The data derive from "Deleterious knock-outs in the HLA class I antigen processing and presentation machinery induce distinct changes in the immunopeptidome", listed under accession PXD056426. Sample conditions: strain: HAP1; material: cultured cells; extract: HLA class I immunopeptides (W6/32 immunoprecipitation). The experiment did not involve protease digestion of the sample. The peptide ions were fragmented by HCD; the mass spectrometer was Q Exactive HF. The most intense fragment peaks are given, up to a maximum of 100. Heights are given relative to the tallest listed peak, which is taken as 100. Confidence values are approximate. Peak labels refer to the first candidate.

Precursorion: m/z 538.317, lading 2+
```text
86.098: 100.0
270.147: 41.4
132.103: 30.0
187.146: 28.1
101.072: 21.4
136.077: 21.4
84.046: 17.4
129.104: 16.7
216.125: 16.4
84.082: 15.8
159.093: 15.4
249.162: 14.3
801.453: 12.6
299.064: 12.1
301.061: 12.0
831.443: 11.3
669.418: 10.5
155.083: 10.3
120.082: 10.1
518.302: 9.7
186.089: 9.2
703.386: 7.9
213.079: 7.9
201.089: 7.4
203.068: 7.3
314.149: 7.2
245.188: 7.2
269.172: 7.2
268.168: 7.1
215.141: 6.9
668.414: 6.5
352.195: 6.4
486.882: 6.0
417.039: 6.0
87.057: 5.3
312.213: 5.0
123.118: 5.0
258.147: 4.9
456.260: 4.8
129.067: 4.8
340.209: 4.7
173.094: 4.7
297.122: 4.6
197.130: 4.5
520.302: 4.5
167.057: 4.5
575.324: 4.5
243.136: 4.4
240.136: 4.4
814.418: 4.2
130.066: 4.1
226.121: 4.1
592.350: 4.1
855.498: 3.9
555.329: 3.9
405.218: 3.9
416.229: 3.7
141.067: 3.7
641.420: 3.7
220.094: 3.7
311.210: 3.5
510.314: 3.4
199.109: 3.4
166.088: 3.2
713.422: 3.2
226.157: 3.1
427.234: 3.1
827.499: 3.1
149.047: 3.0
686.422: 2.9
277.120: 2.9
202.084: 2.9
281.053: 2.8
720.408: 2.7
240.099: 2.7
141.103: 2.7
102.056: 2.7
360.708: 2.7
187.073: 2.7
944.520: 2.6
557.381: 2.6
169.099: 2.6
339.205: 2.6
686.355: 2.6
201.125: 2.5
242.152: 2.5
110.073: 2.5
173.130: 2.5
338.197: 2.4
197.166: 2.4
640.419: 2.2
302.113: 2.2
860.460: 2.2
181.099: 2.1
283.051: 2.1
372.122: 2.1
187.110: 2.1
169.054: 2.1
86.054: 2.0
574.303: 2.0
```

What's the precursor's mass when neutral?
M = (m/z − 1.00728) × 2 = 1074.619 Da.

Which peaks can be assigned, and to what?
84.05 = imm(E-H2O) | 84.08 = imm(K-NH3) | 86.10 = imm(L/I) | 101.07 = imm(Q) | 102.06 = imm(E) | 120.08 = imm(F) | 132.10 = y1 | 240.14 = b2-H2O | 245.19 = y2 | 258.15 = b2 | 314.15 = int(GQQ) | 352.20 = b6++ | 405.22 = b3 | 416.23 = b7++ | 427.23 = int(IGQQ) | 518.30 = b4 | 575.32 = b5 | 686.36 = b6-NH3 | 703.39 = b6 | 801.45 = y7-NH3 | 814.42 = b7-NH3 | 831.44 = b7 | 944.52 = b8

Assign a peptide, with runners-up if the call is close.
KEFIGQQLI (confidence 99%)

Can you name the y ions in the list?
y1 and y2.

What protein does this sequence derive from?
Condensin complex subunit 3 (NCAPG, Q9BPX3), residues 398 to 406.

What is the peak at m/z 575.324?
m/z 575.324 is identified as b5, representing the first 5 residues (KEFIG), charge 1+.